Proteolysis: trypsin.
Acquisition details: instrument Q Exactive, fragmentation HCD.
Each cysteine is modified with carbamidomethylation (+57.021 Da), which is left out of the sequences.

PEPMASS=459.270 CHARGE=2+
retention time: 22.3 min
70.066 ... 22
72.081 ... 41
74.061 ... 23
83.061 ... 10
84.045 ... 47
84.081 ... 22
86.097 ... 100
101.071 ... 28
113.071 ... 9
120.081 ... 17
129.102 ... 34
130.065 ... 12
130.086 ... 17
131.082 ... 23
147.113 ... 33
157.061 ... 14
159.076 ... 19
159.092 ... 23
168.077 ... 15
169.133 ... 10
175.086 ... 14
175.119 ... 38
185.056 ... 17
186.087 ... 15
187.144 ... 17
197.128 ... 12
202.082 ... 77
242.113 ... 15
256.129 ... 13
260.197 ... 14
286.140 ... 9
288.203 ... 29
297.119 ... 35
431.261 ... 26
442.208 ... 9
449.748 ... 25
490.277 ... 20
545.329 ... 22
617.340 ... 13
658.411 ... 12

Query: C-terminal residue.
Lysine (K)

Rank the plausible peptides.
ASTLGEVLK, probability 0.99

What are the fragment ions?
72.081 -> immonium V, 74.061 -> immonium T, 84.045 -> immonium E-H2O, 84.081 -> immonium K-NH3, 86.097 -> immonium L/I, 129.102 -> y1-H2O, 130.086 -> y1-NH3, 131.082 -> a2, 147.113 -> y1, 159.076 -> b2, 242.113 -> b3-H2O, 260.197 -> y2, 286.140 -> internal-GEV, 545.329 -> y5, 658.411 -> y6

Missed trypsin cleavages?
Zero missed sites.

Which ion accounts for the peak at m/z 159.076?
The identity of the m/z 159.076 peak is b2: the first 2 residues (AS), charge 1+.

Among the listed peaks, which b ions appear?
b2.

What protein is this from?
TonB dependent receptor (VSAL_II0110, B6EQ93), residues 77 to 85.